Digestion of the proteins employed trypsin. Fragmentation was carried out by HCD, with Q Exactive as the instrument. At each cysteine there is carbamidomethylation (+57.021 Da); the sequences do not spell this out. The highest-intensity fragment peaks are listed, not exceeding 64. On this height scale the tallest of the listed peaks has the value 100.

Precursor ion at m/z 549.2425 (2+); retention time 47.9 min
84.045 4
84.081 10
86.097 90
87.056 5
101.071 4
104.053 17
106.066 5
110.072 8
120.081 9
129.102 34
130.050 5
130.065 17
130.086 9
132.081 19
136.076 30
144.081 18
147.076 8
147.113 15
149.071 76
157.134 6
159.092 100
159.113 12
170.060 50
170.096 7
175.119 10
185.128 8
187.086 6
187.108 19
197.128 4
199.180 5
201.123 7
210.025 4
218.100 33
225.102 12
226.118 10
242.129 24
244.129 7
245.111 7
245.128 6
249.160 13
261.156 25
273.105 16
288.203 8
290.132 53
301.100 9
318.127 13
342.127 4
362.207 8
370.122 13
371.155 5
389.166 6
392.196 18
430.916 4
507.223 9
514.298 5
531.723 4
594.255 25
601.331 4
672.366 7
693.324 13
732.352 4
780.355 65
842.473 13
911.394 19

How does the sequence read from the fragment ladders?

The uncharged mass of the precursor at m/z 549.2425 (2+) is 1096.470 Da.

y ladder as read from the C-terminus, with water plus a proton (19.018) as the base:
y1 147.113: +128.095 = K
y2 261.156: +114.043 = N
y3 392.196: +131.040 = M
y4 507.223: +115.027 = D
y5 594.255: +87.032 = S
y6 693.324: +99.069 = V
y7 780.355: +87.031 = S
y8 911.394: +131.039 = M
Last y ion to whole peptide (MH+): 186.08 = W

It matches WMSVSDMNK, which is 1096.468 Da by calculation.

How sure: 99%
Matched peaks: 84.081 [imm(K-NH3)], 87.056 [imm(N)], 104.053 [imm(M)], 129.102 [y1-H2O], 130.086 [y1-NH3], 147.113 [y1], 159.092 [imm(W)], 244.129 [y2-NH3], 245.111 [y4-H2O++], 261.156 [y2], 290.132 [a2], 318.127 [b2], 389.166 [internal SVSD], 392.196 [y3], 507.223 [y4], 594.255 [y5], 693.324 [y6], 780.355 [y7], 911.394 [y8]